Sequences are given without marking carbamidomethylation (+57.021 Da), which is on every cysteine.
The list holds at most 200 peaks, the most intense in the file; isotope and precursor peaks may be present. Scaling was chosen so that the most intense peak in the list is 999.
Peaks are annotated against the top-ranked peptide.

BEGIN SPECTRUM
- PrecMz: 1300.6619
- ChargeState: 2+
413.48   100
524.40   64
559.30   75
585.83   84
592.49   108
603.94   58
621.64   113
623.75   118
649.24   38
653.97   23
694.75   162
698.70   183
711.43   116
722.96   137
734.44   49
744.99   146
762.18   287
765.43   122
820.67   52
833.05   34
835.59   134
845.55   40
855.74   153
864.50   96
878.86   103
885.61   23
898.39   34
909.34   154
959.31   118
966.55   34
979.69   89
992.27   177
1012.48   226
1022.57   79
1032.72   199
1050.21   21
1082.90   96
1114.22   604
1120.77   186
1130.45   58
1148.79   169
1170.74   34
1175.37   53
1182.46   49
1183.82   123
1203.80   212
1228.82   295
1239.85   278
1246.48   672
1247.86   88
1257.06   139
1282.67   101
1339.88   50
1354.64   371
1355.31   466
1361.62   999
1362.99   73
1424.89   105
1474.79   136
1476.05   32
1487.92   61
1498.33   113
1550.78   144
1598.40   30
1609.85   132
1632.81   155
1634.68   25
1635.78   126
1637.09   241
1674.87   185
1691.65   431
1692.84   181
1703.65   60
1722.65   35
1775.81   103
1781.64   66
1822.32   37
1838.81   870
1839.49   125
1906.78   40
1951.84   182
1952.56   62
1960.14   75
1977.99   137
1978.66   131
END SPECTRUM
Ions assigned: y7 at 765.43, y10 +ATL at 1050.21, y12 +PV at 1246.48, y12++ at 623.75, y13 +D at 1361.62, y14 +L at 1474.79, y15 +C at 1634.68, y16 +G at 1691.65, y17 +F at 1838.81, y18 +I at 1951.84, y21++ +FGA at 1114.22, y22++ +I at 1170.74, b6 at 649.24, b7 +I at 762.18, b8 +F at 909.34, b9 +G at 966.55, b12 +CLD at 1354.64, b14 +PV at 1550.78, b16 +AT at 1722.65, b18 +LA at 1906.78, b19 +A at 1977.99, a7 at 734.44, y16 isotope at 1692.84
Putative peptide: M(ox)LIFGAIFGCLDPVATLAAVM(ox)TEK
Probability correct: 0.99
Mass error: -0.3 ppm
From protein: ATP-dependent RNA helicase DHX29 (DHX29, Q7Z478)
Protein positions: 1085-1108
Protein's organism: Homo sapiens
Neutral mass: 2599.309 Da
Order not fixed by the main ion series: M1-L2, F4-A6, P13-V14, A15-T16, V20-K24

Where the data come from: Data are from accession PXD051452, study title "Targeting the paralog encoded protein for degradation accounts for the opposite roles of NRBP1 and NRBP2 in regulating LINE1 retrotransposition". Origin (species): Homo sapiens. The sample: strain: MCF-7; material: cells; extract: immunoprecipitate, in-gel trypsin digest. The digestion used trypsin. Fragment masses are of low resolution, good to about 0.5 m/z.